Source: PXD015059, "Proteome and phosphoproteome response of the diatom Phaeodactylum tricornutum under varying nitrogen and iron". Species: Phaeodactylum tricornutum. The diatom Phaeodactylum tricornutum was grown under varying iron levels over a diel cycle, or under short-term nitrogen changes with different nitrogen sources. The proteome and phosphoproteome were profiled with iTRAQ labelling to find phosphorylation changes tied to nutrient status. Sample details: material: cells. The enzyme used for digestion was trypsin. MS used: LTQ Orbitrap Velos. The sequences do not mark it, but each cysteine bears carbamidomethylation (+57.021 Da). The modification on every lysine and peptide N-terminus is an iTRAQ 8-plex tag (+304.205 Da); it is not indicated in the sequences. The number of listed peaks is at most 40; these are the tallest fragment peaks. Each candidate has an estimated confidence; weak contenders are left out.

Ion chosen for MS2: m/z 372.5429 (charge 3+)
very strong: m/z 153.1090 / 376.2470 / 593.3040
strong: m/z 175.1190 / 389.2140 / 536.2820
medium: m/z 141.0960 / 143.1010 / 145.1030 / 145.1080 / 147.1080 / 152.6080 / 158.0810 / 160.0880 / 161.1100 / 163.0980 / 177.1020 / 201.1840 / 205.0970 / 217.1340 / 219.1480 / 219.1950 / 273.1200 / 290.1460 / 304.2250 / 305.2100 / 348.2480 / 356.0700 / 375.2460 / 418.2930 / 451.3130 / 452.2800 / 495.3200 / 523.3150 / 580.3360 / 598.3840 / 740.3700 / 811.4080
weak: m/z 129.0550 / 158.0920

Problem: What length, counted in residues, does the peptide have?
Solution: It has 7 residues.

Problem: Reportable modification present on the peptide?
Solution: None.

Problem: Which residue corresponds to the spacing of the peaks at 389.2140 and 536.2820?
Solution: The step is 147.0680; phenylalanine (F) has residue mass 147.0684 and matches it.

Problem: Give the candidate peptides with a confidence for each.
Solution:
  AFGFVDR (prob. 99%)

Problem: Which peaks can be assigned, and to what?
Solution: [(158.0920, "y1-NH3+"), (175.1190, "y1+"), (177.1020, "internal FG-CO"), (205.0970, "internal FG"), (273.1200, "y2-NH3+"), (290.1460, "y2+"), (305.2100, "cleaved tag"), (376.2470, "b1+"), (389.2140, "y3+"), (495.3200, "a2+"), (523.3150, "b2+"), (536.2820, "y4+"), (580.3360, "b3+"), (593.3040, "y5+"), (740.3700, "y6+")]

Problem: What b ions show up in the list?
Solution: b1, b2 and b3.

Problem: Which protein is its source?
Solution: dolichyl-diphosphooligosaccharide--protein glycotransferase (PHATRDRAFT_55198, B7GE39), residues 649 to 655.

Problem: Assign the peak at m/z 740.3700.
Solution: m/z 740.3700: y6+, the last 6 residues (FGFVDR), charge 1+.